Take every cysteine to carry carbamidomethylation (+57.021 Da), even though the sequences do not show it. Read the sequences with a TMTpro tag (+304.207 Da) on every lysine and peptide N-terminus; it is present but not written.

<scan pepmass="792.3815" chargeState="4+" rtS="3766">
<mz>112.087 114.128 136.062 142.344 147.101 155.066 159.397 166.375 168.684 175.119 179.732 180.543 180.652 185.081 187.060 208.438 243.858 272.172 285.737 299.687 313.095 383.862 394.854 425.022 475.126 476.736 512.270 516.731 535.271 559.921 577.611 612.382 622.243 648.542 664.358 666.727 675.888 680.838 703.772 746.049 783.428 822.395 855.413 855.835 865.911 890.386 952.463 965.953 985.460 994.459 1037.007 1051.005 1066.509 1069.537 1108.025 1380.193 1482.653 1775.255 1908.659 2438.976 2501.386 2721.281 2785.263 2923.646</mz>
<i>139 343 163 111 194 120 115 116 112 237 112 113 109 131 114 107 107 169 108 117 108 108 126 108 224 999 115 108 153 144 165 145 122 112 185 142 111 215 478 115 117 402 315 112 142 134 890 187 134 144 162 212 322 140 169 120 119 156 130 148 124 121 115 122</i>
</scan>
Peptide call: TGSGGPGNHPHGPDASAEGLNPY[Phospho]GLVAPR
Assignment confidence: probable
PTMs: phosphorylation on Y23
Formula: C127[13C]7H206N39[15N]2O46P
Precursor error: +0.5 ppm
Explained intensity: 47%
Bond coverage: 13 of 28
From protein: Fermitin family homolog 3 (FERMT3, Q86UX7)
Residues: 482-510
Taxon: Homo sapiens
Observed mass: 3165.497 Da
Stretches of unproven order: T1-G5, P6-H9, P10-G12, P13-A15, A17-E18, G24-A27
Interpreted peaks: 112.09 is R-NH3 immonium, 175.12 is y1, 272.17 is y2, 476.74 is y8 2+, 535.27 is b9 2+, 577.61 is b16 3+, 612.38 is y6, 664.36 is b5, 680.84 is b12 2+, 822.40 is b15 2+, 855.41 is y7, 865.91 is b16 2+, 952.46 is y8, 965.95 is b18 2+, 985.46 is b19-H2O 2+, 994.46 is b19 2+, 1051.01 is b20 2+, 1066.51 is y9, 1069.54 is b9, 1108.03 is b21 2+

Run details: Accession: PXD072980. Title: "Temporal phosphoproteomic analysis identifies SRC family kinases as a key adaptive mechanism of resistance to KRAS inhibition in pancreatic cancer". The biological source of the sample is Homo sapiens. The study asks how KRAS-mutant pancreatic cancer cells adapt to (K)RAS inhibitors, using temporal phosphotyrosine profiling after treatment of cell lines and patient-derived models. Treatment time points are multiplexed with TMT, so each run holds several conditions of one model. Sample details: strain: SU.86.86; material: pancreatic cancer cells. The digestion used trypsin. Note that the data were acquired on Orbitrap Exploris 480 with HCD fragmentation.